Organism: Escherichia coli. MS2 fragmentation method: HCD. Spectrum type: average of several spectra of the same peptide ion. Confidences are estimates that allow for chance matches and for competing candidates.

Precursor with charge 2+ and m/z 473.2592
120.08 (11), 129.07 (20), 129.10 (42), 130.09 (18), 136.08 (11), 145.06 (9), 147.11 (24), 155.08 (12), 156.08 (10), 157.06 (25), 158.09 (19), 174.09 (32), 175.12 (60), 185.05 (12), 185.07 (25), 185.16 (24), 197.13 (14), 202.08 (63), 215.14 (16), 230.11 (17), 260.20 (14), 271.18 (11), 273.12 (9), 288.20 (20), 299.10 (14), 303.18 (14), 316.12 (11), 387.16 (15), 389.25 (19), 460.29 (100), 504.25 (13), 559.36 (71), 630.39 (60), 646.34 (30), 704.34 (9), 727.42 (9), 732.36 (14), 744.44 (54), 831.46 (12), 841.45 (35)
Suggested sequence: NSNAVATLR (firm, 99%)
Mods: none; Chemical formula: C38H68N14O14; Theoretical neutral mass: 944.5039 Da; Share of listed intensity explained: 59%; Bonds covered: 7 of 8; Source protein: Carbamoyltransferase HypF (hypF, P30131); Residues: 232-240; Taxon: Escherichia coli; Order not fixed by the main ion series: N1-S2
Identified fragments: 460.29 y4 | 559.36 y5 | 202.08 b2 | 175.12 y1 | 630.39 y6 | 744.44 y7 | 174.09 a2 | 288.20 y2 | 389.25 y3 | 158.09 y1-NH3 | 215.14 internal TL | 197.13 internal TL-H2O | 299.10 b3-NH3 | 185.05 b2-NH3 | 316.12 b3 | 271.18 y2-NH3 | 273.12 internal SNA